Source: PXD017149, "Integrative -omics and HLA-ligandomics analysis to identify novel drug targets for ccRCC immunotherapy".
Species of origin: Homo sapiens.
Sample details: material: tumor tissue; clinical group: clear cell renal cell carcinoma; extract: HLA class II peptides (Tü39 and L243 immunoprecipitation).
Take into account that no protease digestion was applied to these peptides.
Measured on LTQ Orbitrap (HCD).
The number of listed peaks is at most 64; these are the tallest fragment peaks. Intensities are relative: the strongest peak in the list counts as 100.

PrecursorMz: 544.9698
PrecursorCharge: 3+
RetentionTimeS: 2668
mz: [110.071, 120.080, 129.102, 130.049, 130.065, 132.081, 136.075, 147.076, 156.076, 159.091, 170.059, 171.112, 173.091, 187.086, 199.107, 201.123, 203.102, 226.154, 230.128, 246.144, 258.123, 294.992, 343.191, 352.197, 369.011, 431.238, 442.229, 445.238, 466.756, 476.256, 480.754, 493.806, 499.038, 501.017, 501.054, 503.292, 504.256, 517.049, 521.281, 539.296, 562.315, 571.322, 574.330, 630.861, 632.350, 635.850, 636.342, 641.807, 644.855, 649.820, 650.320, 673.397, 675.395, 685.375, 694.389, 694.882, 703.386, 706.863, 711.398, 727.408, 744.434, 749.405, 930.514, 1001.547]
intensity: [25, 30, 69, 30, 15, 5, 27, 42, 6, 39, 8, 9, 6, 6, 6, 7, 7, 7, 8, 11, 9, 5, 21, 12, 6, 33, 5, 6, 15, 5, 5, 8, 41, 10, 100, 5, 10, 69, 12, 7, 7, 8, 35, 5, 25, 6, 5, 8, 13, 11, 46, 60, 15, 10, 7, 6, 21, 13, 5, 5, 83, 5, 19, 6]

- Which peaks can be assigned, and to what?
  [(147.076, "y1"), (503.292, "y4"), (574.330, "y5"), (673.397, "y6"), (744.434, "y7"), (930.514, "y8"), (1001.547, "y9"), (504.256, "b4"), (632.350, "b5"), (703.386, "b6"), (352.197, "b6²⁺"), (445.238, "b7²⁺"), (480.754, "b8²⁺"), (130.049, "y1-NH3"), (727.408, "y7-NH3"), (685.375, "b6-H2O"), (343.191, "b6-H2O²⁺"), (521.281, "b9-H2O²⁺"), (675.395, "a6"), (539.296, "prec-NH3³⁺"), (171.112, "int(AV)"), (201.123, "int(LS)"), (230.128, "int(AW-CO)"), (258.123, "int(AW)"), (120.080, "imm. F"), (159.091, "imm. W")]

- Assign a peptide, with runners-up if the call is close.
  ERAFKAWAVARLSQ
Certainty: high

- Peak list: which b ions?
  b4, b5, b6, b7 and b8.

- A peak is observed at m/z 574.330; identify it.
  The signal at m/z 574.330 corresponds to y5, namely the last 5 residues (ARLSQ), charge 1+.

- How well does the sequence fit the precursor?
  Using the theoretical m/z of 544.9705, one obtains an error of -1.2 ppm.

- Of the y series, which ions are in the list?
  y1, y4, y5, y6, y7, y8 and y9.